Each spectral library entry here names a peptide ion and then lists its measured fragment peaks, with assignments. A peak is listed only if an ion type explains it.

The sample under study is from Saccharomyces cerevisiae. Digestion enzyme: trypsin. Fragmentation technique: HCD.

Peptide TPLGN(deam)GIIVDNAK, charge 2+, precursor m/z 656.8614
(129.103,1000) y1-H2O
(130.087,291) y1-NH3
(147.113,398) y1
(171.114,487) a2
(199.108,435) b2
(218.151,144) y2
(268.167,113) internal PLG
(312.193,166) b3
(332.194,231) y3
(447.219,145) y4
(546.294,223) y5
(606.336,221) y12²⁺
(659.375,352) y6
(829.485,224) y8
(944.510,151) y9
(984.490,118) y10-NH3
(1001.521,515) y10
(1114.603,294) y11
Certainty: 0.99

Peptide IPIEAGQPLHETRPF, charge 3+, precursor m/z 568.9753
(101.072,118) immonium Q
(102.055,74) immonium E
(110.072,389) immonium H
(120.081,224) immonium F
(183.150,1000) a2
(186.089,117) internal GQ
(211.144,403) b2
(215.141,166) internal IE-CO
(243.135,101) internal IE
(257.127,63) internal AGQ
(263.141,90) y2
(386.167,63) internal EAGQ
(393.701,285) y6²⁺
(450.241,81) y7²⁺
(498.768,440) y8²⁺
(520.292,230) y4
(531.281,220) y14³⁺
(578.295,69) internal PLHET
(591.311,130) y10²⁺
(626.827,245) y11²⁺
(649.333,320) y5
(682.347,198) y12-H2O²⁺
(691.352,576) y12²⁺
(709.387,67) b7
(734.399,179) internal PLHETR
(747.892,268) y13²⁺
(786.394,480) y6
(899.475,116) y7
(996.529,854) y8
(1181.607,76) y10
Certainty: 0.99

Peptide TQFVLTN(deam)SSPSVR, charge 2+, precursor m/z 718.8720
(101.071,52) immonium Q
(120.081,1000) immonium F
(158.093,43) y1-NH3
(175.120,257) y1
(202.122,44) a2
(212.105,52) b2-H2O
(217.082,41) internal TN(deam)
(219.151,90) internal FV-CO
(230.115,532) b2
(247.145,88) internal FV
(359.173,35) b3-H2O
(360.230,103) internal FVL
(377.184,320) b3
(448.257,55) a4
(458.272,44) y4
(476.253,66) b4
(545.311,57) y5
(632.338,349) y6
(747.366,278) y7
(848.414,402) y8
(961.501,375) y9
(1060.576,171) y10
(1207.638,282) y11
Certainty: 0.99

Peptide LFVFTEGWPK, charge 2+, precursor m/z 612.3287
(120.081,1000) immonium F
(129.103,152) y1-H2O
(130.088,62) y1-NH3
(147.114,110) y1
(159.093,54) immonium W
(219.151,71) internal FV-CO
(226.155,43) y2-H2O
(233.166,788) a2
(244.167,278) y2
(247.146,42) internal FV
(261.161,386) b2
(487.271,73) y4
(616.311,53) y5
(717.359,128) y6
(864.432,228) y7
(963.501,199) y8
(1110.573,38) y9
Certainty: 0.99

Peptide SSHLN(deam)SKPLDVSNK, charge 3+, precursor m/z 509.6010
(110.072,465) immonium H
(129.103,1000) y1-H2O
(130.087,143) y1-NH3
(147.077,41) a2
(147.113,194) y1
(183.150,179) internal PL-CO
(187.109,78) internal VS
(211.145,49) internal PL
(216.135,97) internal SK
(223.157,78) internal HL-CO
(225.100,71) internal SH
(251.153,75) internal HL
(261.157,41) y2
(294.122,114) b3-H2O
(312.132,347) b3
(326.174,111) internal PLD
(348.188,154) y3
(366.179,64) internal HLN(deam)
(386.716,256) y7²⁺
(425.220,154) b4
(447.259,147) y4
(451.579,88) y12³⁺
(494.274,48) y9²⁺
(540.243,98) b5
(551.795,89) y10²⁺
(562.285,222) y5
(608.328,56) y11²⁺
(675.368,214) y6
(754.417,53) y7-H2O
(755.387,100) y7-NH3
(772.427,346) y7
Certainty: 0.99

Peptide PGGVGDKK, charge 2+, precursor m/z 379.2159
(101.107,51) immonium K
(127.087,145) a2
(129.103,799) y1-H2O
(130.087,228) y1-NH3
(147.113,332) y1
(155.082,238) b2
(157.098,42) internal GV
(212.104,189) b3
(214.120,48) internal GGV
(244.131,59) internal DK
(257.198,82) y2-H2O
(258.182,33) y2-NH3
(271.141,22) internal GGVG
(272.126,25) internal VGD
(275.209,468) y2
(283.178,193) a4
(301.153,63) internal GDK
(311.172,111) b4
(329.148,42) internal GVGD
(340.201,28) a5
(368.195,27) b5
(370.208,51) parent-H2O²⁺
(390.235,26) y3
(429.245,20) y4-H2O
(447.259,143) y4
(465.211,21) b6-H2O
(483.222,272) b6
(546.330,71) y5
(585.334,26) y6-H2O
(603.349,210) y6
(611.318,62) b7
(642.360,124) y7-H2O
(660.370,1000) y7
Certainty: 0.99